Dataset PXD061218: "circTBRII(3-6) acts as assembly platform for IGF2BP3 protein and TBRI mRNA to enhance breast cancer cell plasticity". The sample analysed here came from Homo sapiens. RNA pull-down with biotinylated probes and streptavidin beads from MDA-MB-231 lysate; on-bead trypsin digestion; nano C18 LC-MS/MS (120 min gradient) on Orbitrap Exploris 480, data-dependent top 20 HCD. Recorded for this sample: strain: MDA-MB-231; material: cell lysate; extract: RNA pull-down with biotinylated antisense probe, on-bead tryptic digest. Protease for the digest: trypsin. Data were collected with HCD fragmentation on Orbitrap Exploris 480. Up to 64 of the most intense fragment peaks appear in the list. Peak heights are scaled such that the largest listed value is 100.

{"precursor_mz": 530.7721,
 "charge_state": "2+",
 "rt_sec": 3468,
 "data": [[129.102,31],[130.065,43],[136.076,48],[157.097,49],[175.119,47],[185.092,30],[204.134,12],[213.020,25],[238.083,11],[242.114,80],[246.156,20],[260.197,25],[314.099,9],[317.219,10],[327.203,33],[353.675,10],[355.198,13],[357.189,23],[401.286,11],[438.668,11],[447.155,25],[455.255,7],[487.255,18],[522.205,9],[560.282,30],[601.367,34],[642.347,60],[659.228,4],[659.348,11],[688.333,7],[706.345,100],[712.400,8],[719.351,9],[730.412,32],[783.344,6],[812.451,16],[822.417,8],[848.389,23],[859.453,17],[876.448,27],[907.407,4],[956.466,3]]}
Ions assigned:
129.102	y1-H2O
157.097	a2
185.092	b2
242.114	b3
260.197	y2
327.203	a4
353.675	y6++
355.198	b4
447.155	internal-PM[Oxidation]SD
455.255	y9-CH4SO++
487.255	y9++
642.347	y6-CH4SO
688.333	y6-H2O
706.345	y6
812.451	y8-CH4SO
876.448	y8
ID: SPGLPM[Oxidation]SDLK
Match confidence: 0.99
Other candidates: none
Chemical formula: C45H77N11O16S | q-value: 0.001 | Precursor neutral mass: 1059.530 Da